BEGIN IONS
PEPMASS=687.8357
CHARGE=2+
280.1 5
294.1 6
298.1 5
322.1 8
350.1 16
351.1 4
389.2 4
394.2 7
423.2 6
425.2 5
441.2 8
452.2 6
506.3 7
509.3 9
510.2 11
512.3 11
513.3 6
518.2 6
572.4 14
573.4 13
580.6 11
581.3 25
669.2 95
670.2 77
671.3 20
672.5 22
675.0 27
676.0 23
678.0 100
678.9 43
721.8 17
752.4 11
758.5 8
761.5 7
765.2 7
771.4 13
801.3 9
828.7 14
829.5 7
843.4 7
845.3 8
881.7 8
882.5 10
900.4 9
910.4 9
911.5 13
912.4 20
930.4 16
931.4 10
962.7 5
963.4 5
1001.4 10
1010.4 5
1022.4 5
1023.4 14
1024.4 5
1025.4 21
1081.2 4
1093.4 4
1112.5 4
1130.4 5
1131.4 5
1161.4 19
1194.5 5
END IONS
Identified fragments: 294.1 is y2 +IR[Label:13C(6)]; 512.3 is y4 +FA; 771.4 is y7 +AGM; 900.4 is y8 +E; 1001.4 is y9 +T; 1161.4 is y10 +C[Carbamidomethyl]; 581.3 is y10++; 675.0 is b6; 1010.4 is b9 +GMF; 1081.2 is b10 +A; 1194.5 is b11 +I; 572.4 is y10-H2O++; 845.3 is b8-H2O
Best match: NVC[Carbamidomethyl]TEAGMFAIR[Label:13C(6)]
Reliability: near certain, 99%
Modifications: carbamidomethylation on C3 and a heavy SILAC label on R12 | Chemical formula: C51[13C]6H93N17O18S2 | Monoisotopic mass: 1373.6527 Da | Mass error: +3.0 ppm | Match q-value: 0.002 | Taxon: Homo sapiens | Precursor neutral mass: 1373.657 Da

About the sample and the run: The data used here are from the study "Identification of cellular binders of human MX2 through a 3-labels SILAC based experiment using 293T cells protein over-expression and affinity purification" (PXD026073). The origin of the sample is Homo sapiens. SILAC-labelled 293T cells transfected with tagged constructs; streptavidin affinity purification; pooled samples on SDS-PAGE, in-gel trypsin digestion; nanoLC C18 reversed phase, Orbitrap Velos Pro, data-dependent Top20 CID. Sample details: strain: 293T; material: cell lysate; extract: streptavidin affinity purification. The sample was digested using trypsin. Data acquired on LTQ Orbitrap Velos. Fragments were measured at unit resolution, so match them within 0.5 m/z.